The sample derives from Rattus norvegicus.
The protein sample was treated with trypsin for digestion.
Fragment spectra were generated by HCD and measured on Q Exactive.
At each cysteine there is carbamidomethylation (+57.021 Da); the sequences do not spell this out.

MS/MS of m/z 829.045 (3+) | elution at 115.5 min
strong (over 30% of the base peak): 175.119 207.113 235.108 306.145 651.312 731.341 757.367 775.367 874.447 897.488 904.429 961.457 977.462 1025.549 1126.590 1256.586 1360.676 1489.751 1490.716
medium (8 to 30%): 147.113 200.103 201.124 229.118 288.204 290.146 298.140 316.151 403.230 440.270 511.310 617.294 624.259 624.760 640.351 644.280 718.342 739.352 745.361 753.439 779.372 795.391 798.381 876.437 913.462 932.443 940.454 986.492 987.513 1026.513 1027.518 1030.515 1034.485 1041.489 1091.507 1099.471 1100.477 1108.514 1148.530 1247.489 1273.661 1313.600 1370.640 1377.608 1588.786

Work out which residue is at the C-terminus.
Residue: arginine (R).

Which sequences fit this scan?
TNHSGFLFGFGDGGGGPTQTM[+15.9949]LDR
ID confidence: 99%

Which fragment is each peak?
  175.119 y1
  757.367 b7
  961.457 b9
  651.312 y5
  977.462 y8
  1256.586 y13-CH4SO
  904.429 b8
  644.280 b6
  876.437 a8
  1091.507 y10
  1034.485 y9
  1108.514 b10
  1148.530 y11
  779.372 y6
  1377.608 y14
  1027.518 y10-CH4SO
  290.146 y2
  1313.600 y14-CH4SO
  403.230 y3
  739.352 b7-H2O
Probable second peptide in the scan: AYAANSHQEQM[+15.9949]LAQYVESFTQGSIEAHKR (4+, m/z 828.39): b2 235.108, b3 306.145, y3 440.270, y4 511.310, y5 640.351, y6 753.439, y8 897.488, y9 1025.549, b10 1100.477, y10 1126.590, y11 1273.661